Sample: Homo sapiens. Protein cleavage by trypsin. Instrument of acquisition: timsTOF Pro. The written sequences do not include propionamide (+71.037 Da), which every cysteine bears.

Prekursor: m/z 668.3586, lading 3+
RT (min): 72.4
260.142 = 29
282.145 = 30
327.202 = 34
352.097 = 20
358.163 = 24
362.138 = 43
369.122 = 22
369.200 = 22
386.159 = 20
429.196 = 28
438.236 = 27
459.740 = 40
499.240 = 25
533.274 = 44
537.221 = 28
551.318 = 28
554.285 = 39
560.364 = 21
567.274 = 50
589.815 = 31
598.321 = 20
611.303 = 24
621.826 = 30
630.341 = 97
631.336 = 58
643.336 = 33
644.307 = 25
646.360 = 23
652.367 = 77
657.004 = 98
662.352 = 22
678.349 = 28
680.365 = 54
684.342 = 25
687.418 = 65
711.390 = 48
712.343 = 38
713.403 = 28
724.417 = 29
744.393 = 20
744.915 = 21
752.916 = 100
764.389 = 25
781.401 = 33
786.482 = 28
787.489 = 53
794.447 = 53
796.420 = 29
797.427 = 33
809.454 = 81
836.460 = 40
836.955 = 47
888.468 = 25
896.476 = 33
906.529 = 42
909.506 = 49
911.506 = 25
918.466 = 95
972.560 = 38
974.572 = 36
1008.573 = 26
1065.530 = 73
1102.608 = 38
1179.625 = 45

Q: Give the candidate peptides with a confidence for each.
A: NPCIGGVILFHETLYQK (very strong)

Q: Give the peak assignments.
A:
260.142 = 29 unassigned
282.145 = 30 unassigned
327.202 = 34 internal IGGV
352.097 = 20 unassigned
358.163 = 24 unassigned
362.138 = 43 unassigned
369.122 = 22 b3-NH3
369.200 = 22 unassigned
386.159 = 20 unassigned
429.196 = 28 unassigned
438.236 = 27 y3
459.740 = 40 y7++
499.240 = 25 b4
533.274 = 44 y8++
537.221 = 28 unassigned
551.318 = 28 y4
554.285 = 39 unassigned
560.364 = 21 unassigned
567.274 = 50 unassigned
589.815 = 31 y9++
598.321 = 20 unassigned
611.303 = 24 unassigned
621.826 = 30 unassigned
630.341 = 97 y16+++
631.336 = 58 unassigned
643.336 = 33 unassigned
644.307 = 25 unassigned
646.360 = 23 y10++
652.367 = 77 y5
657.004 = 98 unassigned
662.352 = 22 p-H2O+++
678.349 = 28 unassigned
680.365 = 54 unassigned
684.342 = 25 unassigned
687.418 = 65 unassigned
711.390 = 48 unassigned
712.343 = 38 b7
713.403 = 28 unassigned
724.417 = 29 unassigned
744.393 = 20 y13-NH3++
744.915 = 21 unassigned
752.916 = 100 y13++
764.389 = 25 y6-NH3
781.401 = 33 y6
786.482 = 28 unassigned
787.489 = 53 unassigned
794.447 = 53 unassigned
796.420 = 29 unassigned
797.427 = 33 unassigned
809.454 = 81 y14++
836.460 = 40 unassigned
836.955 = 47 unassigned
888.468 = 25 unassigned
896.476 = 33 y15++
906.529 = 42 unassigned
909.506 = 49 unassigned
911.506 = 25 unassigned
918.466 = 95 y7
972.560 = 38 unassigned
974.572 = 36 unassigned
1008.573 = 26 unassigned
1065.530 = 73 y8
1102.608 = 38 unassigned
1179.625 = 45 unassigned